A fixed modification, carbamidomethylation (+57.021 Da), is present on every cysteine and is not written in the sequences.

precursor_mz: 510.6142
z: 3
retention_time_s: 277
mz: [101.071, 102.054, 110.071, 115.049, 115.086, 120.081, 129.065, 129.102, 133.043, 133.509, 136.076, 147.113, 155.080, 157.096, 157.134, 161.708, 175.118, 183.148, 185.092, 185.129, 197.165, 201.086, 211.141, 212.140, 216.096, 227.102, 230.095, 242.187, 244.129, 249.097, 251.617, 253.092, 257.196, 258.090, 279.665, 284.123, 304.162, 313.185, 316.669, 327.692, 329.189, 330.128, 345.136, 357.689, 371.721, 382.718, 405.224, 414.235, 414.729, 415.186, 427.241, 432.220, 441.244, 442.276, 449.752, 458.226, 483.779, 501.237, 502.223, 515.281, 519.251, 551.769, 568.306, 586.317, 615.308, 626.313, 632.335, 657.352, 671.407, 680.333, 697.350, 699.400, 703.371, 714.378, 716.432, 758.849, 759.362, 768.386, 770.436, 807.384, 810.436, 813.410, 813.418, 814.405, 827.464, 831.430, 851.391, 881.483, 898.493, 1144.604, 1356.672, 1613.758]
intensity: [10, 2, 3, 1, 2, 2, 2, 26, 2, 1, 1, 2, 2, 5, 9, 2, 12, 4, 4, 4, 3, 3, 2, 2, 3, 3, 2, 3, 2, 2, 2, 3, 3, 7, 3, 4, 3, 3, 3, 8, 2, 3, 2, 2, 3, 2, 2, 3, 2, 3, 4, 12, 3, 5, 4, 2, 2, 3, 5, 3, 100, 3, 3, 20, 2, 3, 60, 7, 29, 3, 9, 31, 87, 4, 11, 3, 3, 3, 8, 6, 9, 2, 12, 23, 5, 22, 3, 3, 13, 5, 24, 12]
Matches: {"KKEEALQALSQER": 0.99}
Formula: C64H112N20O23
Theoretical neutral mass: 1528.8209 Da
Precursor error: -0.1 ppm
Explained intensity: 71%
Backbone bonds with an ion: 10 of 12
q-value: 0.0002
Peak assignments:
immonium Q 101.071
immonium E 102.054
b2²⁺ 129.102
int. AL-CO 157.134
y1 175.118
int. AL 185.129
int. EA 201.086
int. SQ 216.096
y4-NH3²⁺ 251.617
b2 257.196
y2 304.162
int. ALQ 313.185
y5²⁺ 316.669
int. EEA 330.128
b7-H2O²⁺ 405.224
b7²⁺ 414.235
y3 432.220
b8²⁺ 449.752
int. KEEA 458.226
y4-H2O 501.237
y4-NH3 502.223
b4 515.281
y4 519.251
b5-H2O 568.306
b5 586.317
y5-NH3 615.308
y5 632.335
a6 671.407
b6 699.400
y6 703.371
b7-NH3 810.436
y7-H2O 813.418
y7-NH3 814.405
b7 827.464
y7 831.430
b8 898.493

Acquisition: Experimental condition: material: cells. Digestion was done with trypsin. Run on Orbitrap Fusion Lumos.